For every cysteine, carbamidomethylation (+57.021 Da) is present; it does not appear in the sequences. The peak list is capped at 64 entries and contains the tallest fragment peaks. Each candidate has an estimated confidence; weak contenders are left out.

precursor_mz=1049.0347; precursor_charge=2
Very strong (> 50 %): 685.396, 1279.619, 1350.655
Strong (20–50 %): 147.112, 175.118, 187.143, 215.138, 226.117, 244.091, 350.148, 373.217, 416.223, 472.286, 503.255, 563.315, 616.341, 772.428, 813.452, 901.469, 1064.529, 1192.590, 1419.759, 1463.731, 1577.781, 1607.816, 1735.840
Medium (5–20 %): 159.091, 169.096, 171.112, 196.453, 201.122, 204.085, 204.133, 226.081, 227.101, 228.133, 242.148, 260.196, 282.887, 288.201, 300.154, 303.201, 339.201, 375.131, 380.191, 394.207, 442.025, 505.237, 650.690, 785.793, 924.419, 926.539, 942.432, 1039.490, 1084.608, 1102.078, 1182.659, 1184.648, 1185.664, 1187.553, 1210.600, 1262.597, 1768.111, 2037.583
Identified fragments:
mz,ion
175.118,y1
187.143,a2
201.122,LS internal
215.138,b2
228.133,NL internal
416.223,y4
503.255,y5
616.341,y6
772.428,y8
901.469,y9
1064.529,y10
1192.590,y11
1262.597,y12-NH3
1279.619,y12
1350.655,y13
1463.731,y14
1577.781,y15
1735.840,y17
Interpretation: TLFGTNLASQYEGVLSGPSR (99%)
Precursor error: +0.5 ppm; Matched intensity: 43%; Species: Sparus aurata; Measured neutral mass: 2096.055 Da; Order not shown by the fragments: T1-L2, G4-T5, G13-V14, G17-S19

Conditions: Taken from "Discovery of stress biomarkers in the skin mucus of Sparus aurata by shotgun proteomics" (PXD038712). Sample: Sparus aurata. Recorded for this sample: material: skin mucus; treatment: hypoxia. Peptides were produced with trypsin as the protease. Which instrument? Q Exactive.